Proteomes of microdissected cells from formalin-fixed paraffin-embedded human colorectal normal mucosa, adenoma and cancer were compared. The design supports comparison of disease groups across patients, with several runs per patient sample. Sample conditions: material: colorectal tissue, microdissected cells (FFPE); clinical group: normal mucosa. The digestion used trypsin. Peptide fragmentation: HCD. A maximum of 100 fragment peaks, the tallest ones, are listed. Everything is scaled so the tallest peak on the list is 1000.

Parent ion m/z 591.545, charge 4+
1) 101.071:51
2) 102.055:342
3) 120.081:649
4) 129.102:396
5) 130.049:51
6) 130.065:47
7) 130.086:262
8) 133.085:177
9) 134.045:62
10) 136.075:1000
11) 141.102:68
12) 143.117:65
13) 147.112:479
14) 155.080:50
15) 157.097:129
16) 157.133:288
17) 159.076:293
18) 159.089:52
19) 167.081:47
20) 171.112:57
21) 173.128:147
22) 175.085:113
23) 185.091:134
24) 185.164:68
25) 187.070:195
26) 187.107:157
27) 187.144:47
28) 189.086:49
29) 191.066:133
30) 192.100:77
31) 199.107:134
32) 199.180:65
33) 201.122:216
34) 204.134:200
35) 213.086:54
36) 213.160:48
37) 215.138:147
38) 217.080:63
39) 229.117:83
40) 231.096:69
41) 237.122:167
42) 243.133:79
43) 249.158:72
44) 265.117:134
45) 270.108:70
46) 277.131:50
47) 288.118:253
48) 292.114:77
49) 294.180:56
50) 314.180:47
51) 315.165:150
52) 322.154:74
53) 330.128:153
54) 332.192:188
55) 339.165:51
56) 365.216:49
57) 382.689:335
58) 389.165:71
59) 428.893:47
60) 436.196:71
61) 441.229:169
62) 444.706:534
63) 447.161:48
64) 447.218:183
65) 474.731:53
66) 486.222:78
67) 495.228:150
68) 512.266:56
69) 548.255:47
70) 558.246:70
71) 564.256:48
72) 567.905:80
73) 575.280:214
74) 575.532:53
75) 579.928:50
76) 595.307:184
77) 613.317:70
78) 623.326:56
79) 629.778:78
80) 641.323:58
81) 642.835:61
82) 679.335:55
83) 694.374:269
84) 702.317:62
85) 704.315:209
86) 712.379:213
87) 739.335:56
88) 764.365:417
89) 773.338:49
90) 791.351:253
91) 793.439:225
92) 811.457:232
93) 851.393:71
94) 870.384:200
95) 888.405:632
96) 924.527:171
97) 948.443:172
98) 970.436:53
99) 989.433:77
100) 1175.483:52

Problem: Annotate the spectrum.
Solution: 101.07 imm(Q); 102.06 imm(E); 129.10 y1-H2O; 130.09 y1-NH3; 136.08 imm(Y); 141.10 a2; 147.11 y1; 157.10 int. PS-CO; 159.08 int. TG; 167.08 int. PS-H2O; 171.11 int. PT-CO; 173.13 int. TV-CO; 185.09 int. PS; 185.16 int. VL-CO; 187.07 int. GE; 187.11 y2-NH3; 187.14 int. TI-CO; 189.09 int. SE-CO; 199.11 int. PT; 201.12 int. TV; 204.13 y2; 213.09 int. ET-H2O; 213.16 int. VL; 215.14 int. TI; 217.08 int. SE; 231.10 int. ET; 237.12 int. YT-CO; 243.13 int. IE; 265.12 int. YT; 270.11 int. TGE-H2O; 288.12 int. TGE; 314.18 y3-H2O; 315.17 y3-NH3; 332.19 y3; 365.22 b4-H2O; 389.17 int. TGET; 436.20 y8-NH3++; 441.23 int. PTIE; 444.71 y8++; 447.22 y4; 486.22 y9-H2O++; 495.23 y9++; 512.27 b5; 558.25 y5-NH3; 575.28 y5; 595.31 b6-H2O; 613.32 b6; 629.78 y12-H2O++; 694.37 b7-H2O; 704.32 y6; 712.38 b7; 773.34 y7-H2O; 791.35 y7; 793.44 b8-H2O; 811.46 b8; 870.38 y8-H2O; 888.41 y8; 924.53 b9

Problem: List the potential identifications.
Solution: APTIETVVLYTGETPSEQDQGK (0.99)

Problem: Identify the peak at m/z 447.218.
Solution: m/z 447.218: y4, the last 4 residues (DQGK), charge 1+.

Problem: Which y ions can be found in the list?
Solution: y1, y2, y3, y4, y5, y6, y7, y8 and y9.

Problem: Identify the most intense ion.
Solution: That peak, m/z 136.075, is imm(Y): the immonium ion of tyrosine.